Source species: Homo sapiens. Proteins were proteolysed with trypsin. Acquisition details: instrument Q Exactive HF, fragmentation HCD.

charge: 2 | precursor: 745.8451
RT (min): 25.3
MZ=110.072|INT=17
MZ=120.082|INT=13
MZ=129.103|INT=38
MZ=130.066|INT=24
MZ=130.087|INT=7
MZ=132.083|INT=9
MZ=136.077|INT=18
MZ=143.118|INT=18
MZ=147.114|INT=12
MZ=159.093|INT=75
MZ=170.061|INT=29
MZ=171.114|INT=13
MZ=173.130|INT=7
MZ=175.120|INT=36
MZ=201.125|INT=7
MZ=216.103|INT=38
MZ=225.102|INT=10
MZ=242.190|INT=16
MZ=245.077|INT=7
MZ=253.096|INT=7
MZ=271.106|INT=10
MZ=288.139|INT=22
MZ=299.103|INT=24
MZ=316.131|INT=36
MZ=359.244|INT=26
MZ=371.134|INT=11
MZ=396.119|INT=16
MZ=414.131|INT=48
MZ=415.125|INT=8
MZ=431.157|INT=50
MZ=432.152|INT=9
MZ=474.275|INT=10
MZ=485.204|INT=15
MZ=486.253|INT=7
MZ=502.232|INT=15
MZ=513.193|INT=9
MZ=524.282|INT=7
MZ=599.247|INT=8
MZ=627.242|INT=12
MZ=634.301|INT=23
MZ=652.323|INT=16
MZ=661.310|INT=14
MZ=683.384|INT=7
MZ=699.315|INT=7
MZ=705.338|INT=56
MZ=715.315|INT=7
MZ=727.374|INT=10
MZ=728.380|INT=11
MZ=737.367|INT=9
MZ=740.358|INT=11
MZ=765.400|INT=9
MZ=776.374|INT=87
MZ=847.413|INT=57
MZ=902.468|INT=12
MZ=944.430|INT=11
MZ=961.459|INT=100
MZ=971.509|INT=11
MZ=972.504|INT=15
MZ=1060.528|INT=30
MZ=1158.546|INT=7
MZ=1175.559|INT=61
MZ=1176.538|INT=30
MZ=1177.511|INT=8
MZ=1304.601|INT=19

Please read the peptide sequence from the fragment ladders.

The neutral mass of the precursor (m/z 745.8451, 2+) is 1489.676 Da.

From the C-terminus, the y series, with water plus one proton (19.018) as its origin:
y1 175.120: +156.102 = R
y3 359.244: +184.124 = possibly A + L/I
y4 474.275: +115.031 = D
y5 634.301: +160.026 = C(+57.02)
y6 705.338: +71.037 = A
y7 776.374: +71.036 = A
y8 847.413: +71.039 = A
y9 961.459: +114.046 = N
y10 1060.528: +99.069 = V
y11 1175.559: +115.031 = D
y12 1304.601: +129.042 = E
Gap from the last y ion to MH+: 186.08 = W

b ions: N-terminus first, starting mass one proton (1.007):
b2 316.131: +315.124 = possibly E + W
b3 431.157: +115.026 = D
b(n) 715.315: +284.158 = possibly Q + R

These singly charged ions give only part of the sequence: WEDVNAAAC(+57.02)D[184.124 Da]R.

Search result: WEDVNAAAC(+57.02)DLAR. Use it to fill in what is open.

- LA: calculated 184.121, observed 184.124
The whole peptide comes to 1489.662 Da, against 1489.676 measured.

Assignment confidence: very strong
Ions assigned:
ion	m/z
y1 +R	175.120
y3 +LA	359.244
y4 +D	474.275
y5 +C(+57.02)	634.301
y6 +A	705.338
y7 +A	776.374
y8 +A	847.413
y9 +N	961.459
y10 +V	1060.528
y11 +D	1175.559
y12 +E	1304.601
b2 +WE	316.131
b3 +D	431.157
b6 +VNA	715.315
y9-NH3	944.430
b5-NH3	627.242
a2	288.139
int(ED)	245.077
imm. W	159.093